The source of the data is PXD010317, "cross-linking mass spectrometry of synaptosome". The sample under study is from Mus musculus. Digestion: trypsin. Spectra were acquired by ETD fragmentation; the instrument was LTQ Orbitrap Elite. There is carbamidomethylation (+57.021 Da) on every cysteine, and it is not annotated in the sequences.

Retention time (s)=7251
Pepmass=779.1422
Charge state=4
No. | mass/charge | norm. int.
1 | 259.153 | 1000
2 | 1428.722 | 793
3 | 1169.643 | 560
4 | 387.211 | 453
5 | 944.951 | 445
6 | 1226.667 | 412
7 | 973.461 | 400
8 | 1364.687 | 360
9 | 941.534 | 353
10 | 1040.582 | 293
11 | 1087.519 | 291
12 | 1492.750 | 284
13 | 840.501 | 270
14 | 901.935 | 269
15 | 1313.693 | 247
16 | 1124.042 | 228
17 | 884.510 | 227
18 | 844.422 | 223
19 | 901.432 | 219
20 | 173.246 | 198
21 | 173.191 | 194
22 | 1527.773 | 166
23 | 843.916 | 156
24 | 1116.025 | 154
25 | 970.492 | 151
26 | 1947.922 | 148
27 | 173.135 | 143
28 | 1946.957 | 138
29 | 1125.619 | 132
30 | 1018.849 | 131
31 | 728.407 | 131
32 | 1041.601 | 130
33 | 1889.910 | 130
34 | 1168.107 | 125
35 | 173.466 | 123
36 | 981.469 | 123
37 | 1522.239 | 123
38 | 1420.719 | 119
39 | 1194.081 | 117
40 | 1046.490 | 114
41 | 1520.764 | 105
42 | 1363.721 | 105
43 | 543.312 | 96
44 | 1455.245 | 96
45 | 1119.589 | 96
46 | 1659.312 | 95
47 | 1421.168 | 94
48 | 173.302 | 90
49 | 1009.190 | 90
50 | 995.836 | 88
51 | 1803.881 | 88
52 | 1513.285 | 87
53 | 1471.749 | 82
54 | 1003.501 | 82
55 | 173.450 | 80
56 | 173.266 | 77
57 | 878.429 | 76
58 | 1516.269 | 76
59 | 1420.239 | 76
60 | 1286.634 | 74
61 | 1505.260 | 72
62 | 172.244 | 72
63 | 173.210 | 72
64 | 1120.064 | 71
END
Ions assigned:
259.153  z2
387.211  z3
543.312  z4
878.429  z7
843.916  z14++
901.432  z15++
944.951  z16++
973.461  z17++
1087.519  z19++
1116.025  z20++
1194.081  z21++
728.407  c6
884.510  c7
941.534  c8
1169.643  c10
1226.667  c11
1313.693  c12
1428.722  c13
1286.634  c23++
1364.687  c24++
1492.750  c26++
1889.910  z16+H
844.422  z14++ isotope
901.935  z15++ isotope
Peptide call: VCLQPIRGVEGSDYINASFIDGYRQQK
Probability: 0.50
Could also be: VCLQPIRGVEGSDYINASFLDGYRQQK, probability 0.40
Precursor neutral mass: 3112.540 Da